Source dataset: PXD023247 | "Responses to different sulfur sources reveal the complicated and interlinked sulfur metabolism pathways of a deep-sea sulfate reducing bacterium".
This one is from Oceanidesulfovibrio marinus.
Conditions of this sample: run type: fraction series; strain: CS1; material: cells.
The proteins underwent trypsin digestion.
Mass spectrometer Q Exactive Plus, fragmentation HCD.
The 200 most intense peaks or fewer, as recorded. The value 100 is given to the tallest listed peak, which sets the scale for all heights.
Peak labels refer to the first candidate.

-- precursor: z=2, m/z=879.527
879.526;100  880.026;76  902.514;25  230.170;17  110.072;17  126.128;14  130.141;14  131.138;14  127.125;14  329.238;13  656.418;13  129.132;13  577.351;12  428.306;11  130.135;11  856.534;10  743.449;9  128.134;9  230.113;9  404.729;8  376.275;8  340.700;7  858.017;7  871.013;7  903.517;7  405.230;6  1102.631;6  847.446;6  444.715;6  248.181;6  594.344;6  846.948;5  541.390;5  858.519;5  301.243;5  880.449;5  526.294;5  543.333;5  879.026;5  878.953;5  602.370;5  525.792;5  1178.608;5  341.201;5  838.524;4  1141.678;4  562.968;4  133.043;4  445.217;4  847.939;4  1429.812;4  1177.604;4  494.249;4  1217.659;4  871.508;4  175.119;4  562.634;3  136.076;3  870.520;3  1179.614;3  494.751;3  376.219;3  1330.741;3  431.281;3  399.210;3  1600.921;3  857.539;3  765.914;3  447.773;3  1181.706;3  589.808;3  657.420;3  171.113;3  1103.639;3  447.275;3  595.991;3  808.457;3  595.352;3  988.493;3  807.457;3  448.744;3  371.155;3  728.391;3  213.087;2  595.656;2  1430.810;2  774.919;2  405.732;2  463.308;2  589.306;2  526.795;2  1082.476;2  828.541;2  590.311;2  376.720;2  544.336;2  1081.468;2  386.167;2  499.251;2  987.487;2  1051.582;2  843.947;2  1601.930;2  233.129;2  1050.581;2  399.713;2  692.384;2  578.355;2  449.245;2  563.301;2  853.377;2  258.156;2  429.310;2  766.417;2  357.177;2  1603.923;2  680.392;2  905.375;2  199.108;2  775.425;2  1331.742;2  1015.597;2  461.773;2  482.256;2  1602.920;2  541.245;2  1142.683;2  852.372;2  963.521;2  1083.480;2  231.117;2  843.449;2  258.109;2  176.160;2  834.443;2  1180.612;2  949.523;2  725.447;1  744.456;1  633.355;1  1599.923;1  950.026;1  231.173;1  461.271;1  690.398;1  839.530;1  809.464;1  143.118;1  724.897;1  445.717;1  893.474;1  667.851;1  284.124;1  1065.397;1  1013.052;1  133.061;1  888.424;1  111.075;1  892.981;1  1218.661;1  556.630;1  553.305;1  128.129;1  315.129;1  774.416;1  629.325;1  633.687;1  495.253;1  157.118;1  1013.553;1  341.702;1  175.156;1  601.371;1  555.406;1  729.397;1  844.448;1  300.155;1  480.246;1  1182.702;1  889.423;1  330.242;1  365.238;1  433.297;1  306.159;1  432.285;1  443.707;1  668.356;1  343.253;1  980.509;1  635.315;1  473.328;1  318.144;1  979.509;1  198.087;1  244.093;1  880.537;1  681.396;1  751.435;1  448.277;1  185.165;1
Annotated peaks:
- 879.53: p++
- 880.03: p++ isotope
- 902.51: y6
- 230.17: tag ion
- 126.13: reporter
- 130.14: reporter
- 131.14: reporter
- 127.13: reporter
- 329.24: b1
- 656.42: b4
- 129.13: reporter
- 577.35: y3
- 428.31: b2
- 130.14: reporter
- 856.53: b6
- 743.45: b5
- 128.13: reporter
- 376.28: y1
- 871.01: p-NH3++
- 903.52: y6 isotope
- 1102.63: y8
- 541.39: b3
- 301.24: a1
- 838.52: b6-H2O
- 1429.81: y11
- 1217.66: y9
- 871.51: p-NH3++ isotope
- 870.52: p-H2O++
- 1330.74: y10
- 857.54: b6 isotope
- 1181.71: b9
- 657.42: b4 isotope
- 1103.64: y8 isotope
- 1430.81: y11 isotope
- 463.31: y2
- 828.54: a6
- 692.38: y4
- 578.36: y3 isotope
- 429.31: b2 isotope
- 1331.74: y10 isotope
- 1015.60: y7
- 744.46: b5 isotope
- 231.17: tag ion isotope
- 839.53: b6-H2O isotope
- 1218.66: y9 isotope
- 128.13: reporter
- 1182.70: b9 isotope
- 330.24: b1 isotope
Top candidate: [+229.1629]-VVIDSIPLDNSK[+229.1629]
Conf.: 0.99
Matched intensity: 56% | Bonds covered: 10 of 11 | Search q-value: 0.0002 | Residues the ladder does not order: P7-L8
Probable co-eluting peptide: [+229.1629]-HDFVC[+57.0215]VIEGGLPTGDGGVYGK[+229.1629] [z=3] - y2 433.30, b2 482.26, b3 629.33, b4 728.39, b5 888.42, b6 987.49, y10 1179.61